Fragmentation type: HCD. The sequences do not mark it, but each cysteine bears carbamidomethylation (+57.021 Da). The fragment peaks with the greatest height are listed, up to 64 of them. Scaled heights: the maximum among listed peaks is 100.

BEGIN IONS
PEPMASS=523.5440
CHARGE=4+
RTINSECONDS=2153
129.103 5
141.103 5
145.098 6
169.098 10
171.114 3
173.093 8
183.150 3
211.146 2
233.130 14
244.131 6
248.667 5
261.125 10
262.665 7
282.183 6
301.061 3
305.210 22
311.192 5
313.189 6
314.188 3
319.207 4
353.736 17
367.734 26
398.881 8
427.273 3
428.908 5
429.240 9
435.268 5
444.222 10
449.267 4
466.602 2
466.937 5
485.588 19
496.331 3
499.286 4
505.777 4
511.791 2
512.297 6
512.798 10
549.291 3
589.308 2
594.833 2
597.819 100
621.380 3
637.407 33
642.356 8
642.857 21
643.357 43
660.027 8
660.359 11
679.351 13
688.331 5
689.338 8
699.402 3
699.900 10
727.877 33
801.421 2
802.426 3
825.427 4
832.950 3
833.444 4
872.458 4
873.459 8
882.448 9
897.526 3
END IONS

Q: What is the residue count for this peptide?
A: Its length is 21 residues.

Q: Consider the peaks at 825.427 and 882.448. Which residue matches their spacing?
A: The residue mass of glycine (G) is 57.021, which matches the gap of 57.021.

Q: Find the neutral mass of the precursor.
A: Subtract 1.00728 from the m/z and multiply the result by 4: 2090.147 Da.

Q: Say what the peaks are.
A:
597.819,y12²⁺
727.877,y14²⁺
637.407,b7
367.734,b8²⁺
485.588,y14³⁺
233.130,internal PY-CO
679.351,y13²⁺
660.359,y20³⁺+i
169.098,internal AP
261.125,internal PY
444.222,y4
882.448,y9
660.027,y20³⁺
398.881,y12³⁺
262.665,b6²⁺
282.183,internal APL
313.189,internal PSK
141.103,internal AP-CO
319.207,b7²⁺
449.267,b9²⁺
505.777,y10²⁺
825.427,y8
549.291,y11²⁺
183.150,internal PL-CO
427.273,b5
832.950,y16²⁺
171.114,b2
897.526,b9
589.308,y12-NH3²⁺
211.146,internal PL

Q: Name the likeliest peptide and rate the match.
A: LGGKAPLPYPSKGPGNIPRGD
Certainty: near certain, 99%

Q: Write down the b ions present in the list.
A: b2, b5, b6, b7, b8 and b9.